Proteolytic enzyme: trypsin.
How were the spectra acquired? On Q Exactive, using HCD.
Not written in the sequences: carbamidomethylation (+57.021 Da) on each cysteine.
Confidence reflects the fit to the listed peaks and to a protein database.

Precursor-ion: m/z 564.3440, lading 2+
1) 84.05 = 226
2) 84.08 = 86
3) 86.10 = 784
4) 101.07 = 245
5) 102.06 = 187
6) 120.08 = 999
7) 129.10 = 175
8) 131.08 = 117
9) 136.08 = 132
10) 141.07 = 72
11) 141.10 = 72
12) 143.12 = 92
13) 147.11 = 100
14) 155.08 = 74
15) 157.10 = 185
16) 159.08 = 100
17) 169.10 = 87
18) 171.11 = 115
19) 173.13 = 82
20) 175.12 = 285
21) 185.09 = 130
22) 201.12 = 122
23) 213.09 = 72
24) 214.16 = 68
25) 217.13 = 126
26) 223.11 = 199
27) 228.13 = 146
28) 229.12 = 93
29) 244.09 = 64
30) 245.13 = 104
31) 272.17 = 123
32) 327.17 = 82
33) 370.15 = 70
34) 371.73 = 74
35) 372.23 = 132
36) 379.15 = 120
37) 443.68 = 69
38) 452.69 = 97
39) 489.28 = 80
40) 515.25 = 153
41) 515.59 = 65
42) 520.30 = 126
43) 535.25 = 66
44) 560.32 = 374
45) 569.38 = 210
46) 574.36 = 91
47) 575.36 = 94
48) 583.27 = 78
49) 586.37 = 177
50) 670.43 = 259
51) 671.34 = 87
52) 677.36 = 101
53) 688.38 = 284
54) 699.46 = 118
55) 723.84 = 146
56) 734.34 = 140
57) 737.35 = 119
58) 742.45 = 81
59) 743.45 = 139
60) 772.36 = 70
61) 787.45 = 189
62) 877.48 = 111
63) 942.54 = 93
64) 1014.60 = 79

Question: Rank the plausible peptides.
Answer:
  LGSSITPLIAR 99%

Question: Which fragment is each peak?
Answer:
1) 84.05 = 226 ?
2) 84.08 = 86 ?
3) 86.10 = 784 L/I immonium
4) 101.07 = 245 ?
5) 102.06 = 187 ?
6) 120.08 = 999 ?
7) 129.10 = 175 ?
8) 131.08 = 117 ?
9) 136.08 = 132 ?
10) 141.07 = 72 ?
11) 141.10 = 72 ?
12) 143.12 = 92 a_2
13) 147.11 = 100 ?
14) 155.08 = 74 ?
15) 157.10 = 185 ?
16) 159.08 = 100 ?
17) 169.10 = 87 ?
18) 171.11 = 115 b_2
19) 173.13 = 82 ?
20) 175.12 = 285 y_1
21) 185.09 = 130 ?
22) 201.12 = 122 ?
23) 213.09 = 72 ?
24) 214.16 = 68 ?
25) 217.13 = 126 ?
26) 223.11 = 199 ?
27) 228.13 = 146 ?
28) 229.12 = 93 ?
29) 244.09 = 64 ?
30) 245.13 = 104 ?
31) 272.17 = 123 ?
32) 327.17 = 82 b_4-H2O
33) 370.15 = 70 ?
34) 371.73 = 74 ?
35) 372.23 = 132 ?
36) 379.15 = 120 ?
37) 443.68 = 69 ?
38) 452.69 = 97 ?
39) 489.28 = 80 ?
40) 515.25 = 153 ?
41) 515.59 = 65 ?
42) 520.30 = 126 ?
43) 535.25 = 66 ?
44) 560.32 = 374 ?
45) 569.38 = 210 y_5
46) 574.36 = 91 ?
47) 575.36 = 94 ?
48) 583.27 = 78 ?
49) 586.37 = 177 ?
50) 670.43 = 259 y_6
51) 671.34 = 87 ?
52) 677.36 = 101 ?
53) 688.38 = 284 ?
54) 699.46 = 118 ?
55) 723.84 = 146 ?
56) 734.34 = 140 ?
57) 737.35 = 119 ?
58) 742.45 = 81 ?
59) 743.45 = 139 ?
60) 772.36 = 70 ?
61) 787.45 = 189 ?
62) 877.48 = 111 ?
63) 942.54 = 93 ?
64) 1014.60 = 79 y_10

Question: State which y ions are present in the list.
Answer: y1, y5, y6 and y10.

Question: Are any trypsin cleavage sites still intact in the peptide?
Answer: No missed cleavages.

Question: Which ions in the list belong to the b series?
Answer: b2.

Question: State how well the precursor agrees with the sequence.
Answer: The deviation from the calculated m/z of 564.3428 is +2.2 ppm.